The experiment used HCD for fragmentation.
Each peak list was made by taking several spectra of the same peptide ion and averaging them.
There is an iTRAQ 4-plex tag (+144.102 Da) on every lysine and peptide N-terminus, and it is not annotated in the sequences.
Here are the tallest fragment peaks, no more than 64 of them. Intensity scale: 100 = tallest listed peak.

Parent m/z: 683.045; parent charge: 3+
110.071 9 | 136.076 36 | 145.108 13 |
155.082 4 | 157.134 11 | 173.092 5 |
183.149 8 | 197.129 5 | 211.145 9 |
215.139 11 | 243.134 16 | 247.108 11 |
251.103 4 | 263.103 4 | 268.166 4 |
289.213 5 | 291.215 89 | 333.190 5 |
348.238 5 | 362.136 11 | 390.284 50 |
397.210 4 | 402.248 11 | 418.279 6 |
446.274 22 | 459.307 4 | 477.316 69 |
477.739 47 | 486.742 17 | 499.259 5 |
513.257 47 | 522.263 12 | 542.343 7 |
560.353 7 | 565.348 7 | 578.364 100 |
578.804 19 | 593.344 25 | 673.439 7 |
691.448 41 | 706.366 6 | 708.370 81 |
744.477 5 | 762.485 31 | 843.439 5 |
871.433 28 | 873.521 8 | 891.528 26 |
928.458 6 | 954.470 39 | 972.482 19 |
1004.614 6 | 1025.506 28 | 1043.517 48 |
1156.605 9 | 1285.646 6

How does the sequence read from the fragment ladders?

The uncharged mass of the precursor at m/z 683.045 (3+) is 2046.113 Da.

y ions, from the C-terminus, starting at water plus a proton (19.018):
y1 291.215: +272.197 = K(+144.10)
y2 390.284: +99.069 = V
y3 477.316: +87.032 = S
y4 578.364: +101.048 = T
y5 691.448: +113.084 = L/I
y6 762.485: +71.037 = A
y7 891.528: +129.043 = E
y8 1004.614: +113.086 = L/I
MH+ - last y ion: 1042.51 = a gap of unknown composition

From a start of one proton (1.007), the b ions read from the N-terminal end:
b2 333.190: +332.183 = a mass that would fit G + M, or S + T, after taking off the terminal +144.10
b3 446.274: +113.084 = L/I
b4 593.344: +147.070 = F
b5 708.370: +115.026 = D
b6 871.433: +163.063 = Y
b7 972.482: +101.049 = T
b8 1043.517: +71.035 = A
b9 1156.605: +113.088 = L/I
b10 1285.646: +129.041 = E

That gives <gap 332.183>LFDYTALEALTSVK; these steps do not settle the rest. L is written for L/I.

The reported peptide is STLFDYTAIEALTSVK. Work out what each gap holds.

Gap 332.183 -> [iTRAQ4plex]-ST (332.182)
Whole peptide: calculated 2046.113 Da, measured 2046.113.

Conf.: 0.99
Assigned peaks: {"291.215": "y1+", "390.284": "y2+", "477.316": "y3+", "578.364": "y4+", "691.448": "y5+", "762.485": "y6+", "891.528": "y7+", "1004.614": "y8+", "333.190": "b2+", "446.274": "b3+", "593.344": "b4+", "708.370": "b5+", "871.433": "b6+", "972.482": "b7+", "1043.517": "b8+", "1156.605": "b9+", "1285.646": "b10+", "459.307": "y3-H2O+", "560.353": "y4-H2O+", "673.439": "y5-H2O+", "744.477": "y6-H2O+", "873.521": "y7-H2O+", "954.470": "b7-H2O+", "1025.506": "b8-H2O+", "418.279": "a3+", "565.348": "a4+", "843.439": "a6+", "155.082": "internal TA-H2O", "173.092": "internal TA", "197.129": "internal TL-H2O", "215.139": "internal TL", "243.134": "internal IE", "263.103": "internal FD", "136.076": "imm Y", "145.108": "cleaved tag"}